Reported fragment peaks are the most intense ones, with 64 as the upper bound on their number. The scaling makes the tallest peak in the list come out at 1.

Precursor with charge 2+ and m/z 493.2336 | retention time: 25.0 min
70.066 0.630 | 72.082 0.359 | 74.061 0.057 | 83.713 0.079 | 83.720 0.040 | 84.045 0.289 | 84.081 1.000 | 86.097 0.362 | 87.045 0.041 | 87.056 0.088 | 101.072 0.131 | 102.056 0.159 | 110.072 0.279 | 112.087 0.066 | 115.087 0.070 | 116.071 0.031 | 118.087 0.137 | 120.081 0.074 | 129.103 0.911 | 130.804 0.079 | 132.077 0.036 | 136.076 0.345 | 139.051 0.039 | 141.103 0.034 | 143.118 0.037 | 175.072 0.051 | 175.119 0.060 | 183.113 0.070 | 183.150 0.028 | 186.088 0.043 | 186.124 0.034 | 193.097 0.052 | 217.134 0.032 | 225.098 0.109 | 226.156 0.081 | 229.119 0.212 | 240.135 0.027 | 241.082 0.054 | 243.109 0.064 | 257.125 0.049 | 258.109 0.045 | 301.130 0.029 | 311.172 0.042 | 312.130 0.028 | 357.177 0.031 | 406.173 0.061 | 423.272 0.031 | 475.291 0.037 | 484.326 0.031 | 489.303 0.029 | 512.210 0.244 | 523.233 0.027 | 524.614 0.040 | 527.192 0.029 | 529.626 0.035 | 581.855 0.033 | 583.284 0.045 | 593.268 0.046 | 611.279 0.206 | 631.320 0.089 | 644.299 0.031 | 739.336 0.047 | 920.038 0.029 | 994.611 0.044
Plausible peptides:
* SHSEAVQEV: 99%
Molecular formula: C40H64N12O17
Precursor error: +1.4 ppm
Explained intensity: 30%
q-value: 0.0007
Species: Homo sapiens
Precursor neutral mass: 984.453 Da
Order not fixed by the main ion series: S1-H2, E4-A5
Matched peaks:
- 118.087: y1
- 225.098: b2
- 312.130: b3
- 512.210: b5
- 611.279: b6
- 739.336: b7
- 229.119: y2-18
- 357.177: y3-18
- 593.268: b6-18
- 583.284: a6
- 72.082: imm(V)
- 84.045: imm(E-18)
- 101.072: imm(Q)
- 102.056: imm(E)
- 110.072: imm(H)

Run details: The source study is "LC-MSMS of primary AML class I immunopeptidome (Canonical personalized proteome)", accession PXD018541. Source organism: Homo sapiens. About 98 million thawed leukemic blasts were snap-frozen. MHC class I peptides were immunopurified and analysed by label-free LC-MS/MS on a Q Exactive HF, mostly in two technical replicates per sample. The sample: material: leukemic blasts; clinical group: acute myeloid leukemia; extract: MHC class I peptides. Undigested sample; no protease applied. Instrument = Q Exactive HF.